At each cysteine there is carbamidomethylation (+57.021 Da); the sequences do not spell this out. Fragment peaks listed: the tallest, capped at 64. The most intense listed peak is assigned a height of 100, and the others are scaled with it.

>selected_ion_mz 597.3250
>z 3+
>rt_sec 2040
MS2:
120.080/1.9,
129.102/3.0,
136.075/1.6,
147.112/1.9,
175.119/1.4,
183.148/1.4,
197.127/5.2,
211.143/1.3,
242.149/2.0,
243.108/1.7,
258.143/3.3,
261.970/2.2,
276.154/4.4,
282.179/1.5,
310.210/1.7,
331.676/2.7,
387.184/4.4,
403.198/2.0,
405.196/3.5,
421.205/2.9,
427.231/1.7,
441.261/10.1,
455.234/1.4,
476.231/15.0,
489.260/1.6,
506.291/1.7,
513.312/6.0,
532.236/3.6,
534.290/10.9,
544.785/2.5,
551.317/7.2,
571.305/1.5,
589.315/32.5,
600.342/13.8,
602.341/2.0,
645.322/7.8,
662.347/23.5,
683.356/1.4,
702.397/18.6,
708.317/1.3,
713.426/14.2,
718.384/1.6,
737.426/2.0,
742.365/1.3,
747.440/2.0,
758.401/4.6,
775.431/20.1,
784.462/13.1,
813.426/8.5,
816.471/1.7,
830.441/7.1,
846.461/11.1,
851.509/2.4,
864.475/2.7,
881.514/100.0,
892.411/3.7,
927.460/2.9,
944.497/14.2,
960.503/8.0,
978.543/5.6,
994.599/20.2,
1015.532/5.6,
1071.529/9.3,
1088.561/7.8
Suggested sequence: KYEIQLANQILAEEK, probability 99%
Calculated monoisotopic mass: 1788.9622 Da; Error: -5.0 ppm; Bonds covered: 12 of 14; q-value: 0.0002; Protein match: Adenosine kinase (PPAR00522_LOCUS11291, A0A7S0YGI6); Position in protein: 32-46; Precursor neutral mass: 1788.953 Da; Order not shown by the fragments: K1-E3
Fragment assignments: 129.102 y1-H2O, 136.075 imm Y, 147.112 y1, 242.149 int IQ, 243.108 int NQ, 258.143 y2-H2O, 276.154 y2, 331.676 b5^2+, 387.184 y3-H2O, 403.198 b3-H2O, 405.196 y3, 421.205 b3, 476.231 y4, 506.291 a4, 534.290 b4, 544.785 b9^2+, 571.305 y5-H2O, 589.315 y5, 645.322 b5-NH3, 662.347 b5, 702.397 y6, 758.401 b6-NH3, 775.431 b6, 813.426 y7-NH3, 846.461 b7, 944.497 y8, 960.503 b8, 1015.532 y9, 1071.529 b9-NH3, 1088.561 b9

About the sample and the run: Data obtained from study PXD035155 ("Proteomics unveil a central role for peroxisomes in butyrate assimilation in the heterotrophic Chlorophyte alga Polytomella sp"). Source species: Polytomella sp. SAG 198.80. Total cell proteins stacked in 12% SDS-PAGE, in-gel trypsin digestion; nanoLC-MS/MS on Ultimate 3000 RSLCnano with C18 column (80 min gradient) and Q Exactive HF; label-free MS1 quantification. Recorded for this sample: strain: SAG 198.80; material: cells; medium: HAP medium with acetate (1 gC/L); time: exponential growth phase. Proteolysis: trypsin. Mass spectrometer: Q Exactive HF.